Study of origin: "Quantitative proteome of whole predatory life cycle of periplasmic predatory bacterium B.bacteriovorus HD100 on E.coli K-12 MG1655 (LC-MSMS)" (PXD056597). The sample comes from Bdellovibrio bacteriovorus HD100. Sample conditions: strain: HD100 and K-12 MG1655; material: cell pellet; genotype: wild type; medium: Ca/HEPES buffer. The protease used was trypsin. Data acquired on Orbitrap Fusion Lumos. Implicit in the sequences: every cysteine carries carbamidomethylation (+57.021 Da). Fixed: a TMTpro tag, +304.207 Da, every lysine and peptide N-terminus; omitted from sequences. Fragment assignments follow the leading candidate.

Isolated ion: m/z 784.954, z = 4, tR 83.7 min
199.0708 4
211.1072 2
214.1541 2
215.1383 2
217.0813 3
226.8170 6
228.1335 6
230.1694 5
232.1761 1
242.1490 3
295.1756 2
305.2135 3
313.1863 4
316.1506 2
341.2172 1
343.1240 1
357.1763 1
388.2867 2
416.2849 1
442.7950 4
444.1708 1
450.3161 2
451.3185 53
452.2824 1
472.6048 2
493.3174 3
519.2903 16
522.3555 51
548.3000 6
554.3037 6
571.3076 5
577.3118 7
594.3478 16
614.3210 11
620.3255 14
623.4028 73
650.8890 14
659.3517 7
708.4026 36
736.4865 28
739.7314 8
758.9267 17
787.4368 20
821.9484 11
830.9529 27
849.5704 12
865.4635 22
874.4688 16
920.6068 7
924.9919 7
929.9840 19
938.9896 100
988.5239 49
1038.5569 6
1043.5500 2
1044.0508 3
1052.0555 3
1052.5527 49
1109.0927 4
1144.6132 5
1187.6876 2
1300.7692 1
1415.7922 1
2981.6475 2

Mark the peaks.
  451.32 y1
  522.36 y2
  623.40 y3
  736.49 y4
  849.57 y5
  920.61 y6
  452.28 b1
  442.80 b2++
  493.32 b3++
  1187.69 b5
  594.35 b5++
  1300.77 b6
  650.89 b6++
  1415.79 b7
  708.40 b7++
  758.93 b8++
  787.44 b9++
  830.95 b10++
  874.47 b11++
  938.99 b12++
  988.52 b13++
  1052.55 b14++
  1109.09 b15++
  1144.61 b16++
  416.28 y5-H2O++
  821.95 b10-H2O++
  865.46 b11-H2O++
  929.98 b12-H2O++
  1043.55 b14-H2O++
  199.07 internal DT-H2O
  214.15 internal QI-CO
  215.14 internal LT
  217.08 internal DT
  228.13 internal VQ
  242.15 internal QI
  313.19 internal QIA
  316.15 internal SDL
  341.22 internal VQI
  357.18 internal EVQ
  305.21 cleaved tag
  1044.05 b14-H2O++ 13C

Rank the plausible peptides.
FKTSDLDTGSSEVQIALLTAK (prob. 99%)

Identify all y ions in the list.
y1, y2, y3, y4, y5 and y6.